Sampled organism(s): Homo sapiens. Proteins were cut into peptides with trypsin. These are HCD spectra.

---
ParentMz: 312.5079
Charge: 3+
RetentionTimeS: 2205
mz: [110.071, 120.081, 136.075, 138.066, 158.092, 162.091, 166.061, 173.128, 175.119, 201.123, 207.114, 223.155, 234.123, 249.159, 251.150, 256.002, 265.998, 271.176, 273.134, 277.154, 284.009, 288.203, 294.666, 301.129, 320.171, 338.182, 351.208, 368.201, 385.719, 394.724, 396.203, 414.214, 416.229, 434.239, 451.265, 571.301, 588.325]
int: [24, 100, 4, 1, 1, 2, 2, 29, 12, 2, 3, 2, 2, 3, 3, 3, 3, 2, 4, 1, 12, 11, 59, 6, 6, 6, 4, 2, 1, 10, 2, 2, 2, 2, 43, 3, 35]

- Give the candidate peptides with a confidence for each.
  FSLHYLR, probability 0.99

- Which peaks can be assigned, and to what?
  110.071: H immonium, 120.081: F immonium, 136.075: Y immonium, 158.092: y1-NH3, 173.128: int(SL-CO), 175.119: y1, 201.123: int(SL), 207.114: a2, 223.155: int(LH-CO), 234.123: b4-H2O 2+, 249.159: int(YL-CO), 251.150: int(LH), 271.176: y2-NH3, 273.134: int(HY-CO), 277.154: int(YL), 288.203: y2, 294.666: y4 2+, 301.129: int(HY), 320.171: int(SLH-H2O), 338.182: int(SLH), 351.208: y5 2+, 385.719: y6-H2O 2+, 394.724: y6 2+, 414.214: int(LHY), 434.239: y3-NH3, 451.265: y3, 571.301: y4-NH3, 588.325: y4

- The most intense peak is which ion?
  The peak at m/z 120.081 is assigned to F immonium, which represents the immonium ion of phenylalanine.

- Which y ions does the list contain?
  y1, y2, y3, y4, y5 and y6.

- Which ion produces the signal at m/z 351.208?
  m/z 351.208 is identified as y5 2+, representing the last 5 residues (LHYLR), charge 2+.